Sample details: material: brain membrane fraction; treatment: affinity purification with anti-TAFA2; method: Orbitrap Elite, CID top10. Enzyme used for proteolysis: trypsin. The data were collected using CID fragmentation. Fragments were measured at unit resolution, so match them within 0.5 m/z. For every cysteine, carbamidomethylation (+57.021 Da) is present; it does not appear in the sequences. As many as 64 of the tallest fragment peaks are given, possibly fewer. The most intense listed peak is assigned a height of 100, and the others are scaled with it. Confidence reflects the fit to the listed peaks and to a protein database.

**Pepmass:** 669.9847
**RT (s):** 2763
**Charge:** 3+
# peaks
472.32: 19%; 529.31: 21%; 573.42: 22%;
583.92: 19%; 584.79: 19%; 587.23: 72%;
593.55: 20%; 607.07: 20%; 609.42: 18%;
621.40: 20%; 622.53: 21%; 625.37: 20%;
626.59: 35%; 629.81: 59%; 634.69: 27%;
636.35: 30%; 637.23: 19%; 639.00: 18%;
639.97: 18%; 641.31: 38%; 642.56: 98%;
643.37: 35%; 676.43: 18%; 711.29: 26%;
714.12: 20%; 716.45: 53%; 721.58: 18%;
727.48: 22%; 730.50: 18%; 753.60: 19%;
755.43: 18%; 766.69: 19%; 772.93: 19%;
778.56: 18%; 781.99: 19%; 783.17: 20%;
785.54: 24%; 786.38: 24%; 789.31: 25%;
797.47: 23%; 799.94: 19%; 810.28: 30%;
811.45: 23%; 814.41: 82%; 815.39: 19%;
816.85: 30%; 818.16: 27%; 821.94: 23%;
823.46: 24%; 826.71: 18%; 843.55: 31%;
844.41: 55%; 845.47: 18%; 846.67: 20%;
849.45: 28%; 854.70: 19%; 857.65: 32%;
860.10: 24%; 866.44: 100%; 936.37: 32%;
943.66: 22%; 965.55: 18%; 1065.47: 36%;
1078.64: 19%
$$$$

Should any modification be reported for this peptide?
Yes. On the peptide: oxidation on M7.

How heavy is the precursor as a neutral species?
The value is 2006.932 Da, the product of (m/z − 1.00728) and 3.

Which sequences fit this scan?
FEPSSQM(ox)IEVQEGQNLR
Confidence in the match: 99%
Other candidates: nothing close

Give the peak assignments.
ion	m/z
y5	587.23
y6	716.45
y7	844.41
y8++	472.32
y10++	593.55
y14++	818.16
y15++	866.44
b8	936.37
b9	1065.47
b12++	711.29
y7 isotope	845.47

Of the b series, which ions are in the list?
b8, b9 and b12.